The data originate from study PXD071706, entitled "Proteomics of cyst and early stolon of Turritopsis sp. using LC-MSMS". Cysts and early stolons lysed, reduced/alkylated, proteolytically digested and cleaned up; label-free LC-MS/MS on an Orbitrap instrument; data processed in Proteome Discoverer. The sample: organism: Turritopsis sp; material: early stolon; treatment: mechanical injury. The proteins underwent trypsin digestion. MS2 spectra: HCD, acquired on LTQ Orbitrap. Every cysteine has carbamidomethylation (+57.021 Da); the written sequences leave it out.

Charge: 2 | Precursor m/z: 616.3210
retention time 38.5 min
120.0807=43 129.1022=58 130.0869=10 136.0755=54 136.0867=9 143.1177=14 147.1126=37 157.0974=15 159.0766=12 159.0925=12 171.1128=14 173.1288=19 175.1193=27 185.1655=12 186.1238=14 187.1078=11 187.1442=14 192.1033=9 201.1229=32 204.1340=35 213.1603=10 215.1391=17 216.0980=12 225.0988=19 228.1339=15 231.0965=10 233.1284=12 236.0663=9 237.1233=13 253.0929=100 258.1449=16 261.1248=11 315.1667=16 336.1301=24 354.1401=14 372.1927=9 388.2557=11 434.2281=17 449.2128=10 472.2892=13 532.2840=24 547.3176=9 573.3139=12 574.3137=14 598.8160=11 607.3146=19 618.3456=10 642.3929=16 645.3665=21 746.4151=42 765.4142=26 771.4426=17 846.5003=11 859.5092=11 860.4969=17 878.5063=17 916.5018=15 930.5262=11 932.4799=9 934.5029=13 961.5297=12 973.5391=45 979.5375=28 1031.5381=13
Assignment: DHTLFALTEGK
Match confidence: very strong
Elemental formula: C55H86N14O18 | Calculated mass: 1230.6245 Da | Precursor error: +2.4 ppm | Intensity explained: 41% | Stretches of unproven order: D1-H2, A6-L7, T8-E9
Marked peaks: 147.1126 (y(1) +K), 204.1340 (y(2) +G), 434.2281 (y(4) +TE), 618.3456 (y(6) +AL), 765.4142 (y(7) +F), 979.5375 (y(9) +TL), 253.0929 (b(2) +DH), 354.1401 (b(3) +T), 129.1022 (y(1)-H2O), 130.0869 (y(1)-NH3), 186.1238 (y(2)-H2O), 187.1078 (y(2)-NH3), 315.1667 (y(3)-H2O), 961.5297 (y(9)-H2O), 336.1301 (b(3)-H2O), 449.2128 (b(4)-H2O), 225.0988 (a(2)), 607.3146 (parent-H2O(2+)), 120.0807 (imm(F))